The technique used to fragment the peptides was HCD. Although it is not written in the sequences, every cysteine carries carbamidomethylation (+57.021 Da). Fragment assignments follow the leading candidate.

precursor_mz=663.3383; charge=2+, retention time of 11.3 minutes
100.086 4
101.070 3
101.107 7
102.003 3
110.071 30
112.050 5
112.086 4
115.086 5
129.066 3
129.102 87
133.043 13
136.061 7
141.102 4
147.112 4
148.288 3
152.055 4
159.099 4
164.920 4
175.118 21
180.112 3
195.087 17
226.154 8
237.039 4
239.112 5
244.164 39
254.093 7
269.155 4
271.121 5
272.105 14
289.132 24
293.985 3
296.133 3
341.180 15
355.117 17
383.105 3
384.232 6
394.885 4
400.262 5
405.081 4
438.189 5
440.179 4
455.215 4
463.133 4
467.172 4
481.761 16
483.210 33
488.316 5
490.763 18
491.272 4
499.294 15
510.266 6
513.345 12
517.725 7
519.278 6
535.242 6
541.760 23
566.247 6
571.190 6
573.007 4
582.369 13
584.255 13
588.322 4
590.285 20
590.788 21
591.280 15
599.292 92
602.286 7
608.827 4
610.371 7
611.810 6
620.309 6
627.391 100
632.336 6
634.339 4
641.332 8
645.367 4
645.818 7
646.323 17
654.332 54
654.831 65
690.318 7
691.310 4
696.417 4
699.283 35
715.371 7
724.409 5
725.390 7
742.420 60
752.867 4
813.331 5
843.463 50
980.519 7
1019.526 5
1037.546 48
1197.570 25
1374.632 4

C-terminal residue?
Lysine, written K.

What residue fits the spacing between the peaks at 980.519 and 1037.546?
They sit 57.027 apart, and that matches glycine (G) (residue mass 57.021).

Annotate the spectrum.
y5 = 627.391, y10++ = 599.292, y1-H2O = 129.102, parent-NH3++ = 654.831, y6 = 742.420, parent-H2O++ = 654.332, y7 = 843.463, y9 = 1037.546, y2 = 244.164, b6 = 699.283, b4 = 483.210, H immonium = 110.071, y10 = 1197.570, b2 = 289.132, b9++ = 541.760, y10-NH3++ = 590.788, b10++ = 590.285, y8++ = 490.763, internal-CGH = 355.117, internal-GH = 195.087, y8-H2O++ = 481.761, b2-NH3 = 272.105, C(cam) immonium = 133.043, b5 = 584.255, y4 = 513.345, y2-H2O = 226.154, y6-NH3 = 725.390, a1 = 101.107, y5-NH3 = 610.371, y8 = 980.519, b5-H2O = 566.247, internal-NLR = 384.232, y9-H2O++ = 510.266, y9++ = 519.278, y9-H2O = 1019.526, y3 = 400.262, b2-H2O = 271.121, internal-HT = 239.112, b7 = 813.331, y1 = 147.112, a4 = 455.215, R-NH3 immonium = 112.086, internal-GHT = 296.133

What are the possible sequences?
KCGHTN(deam)NLRPK, probability 0.99

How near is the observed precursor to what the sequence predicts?
The computed m/z is 663.3408; the error is therefore -3.7 ppm.

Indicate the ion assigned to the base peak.
m/z 627.391 = y5; the last 5 residues (NLRPK), charge 1+.

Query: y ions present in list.
y1, y2, y3, y4, y5, y6, y7, y8, y9 and y10.

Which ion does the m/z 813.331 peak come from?
mz=813.331; ion=b7; description=the first 7 residues (KCGHTNN), charge 1+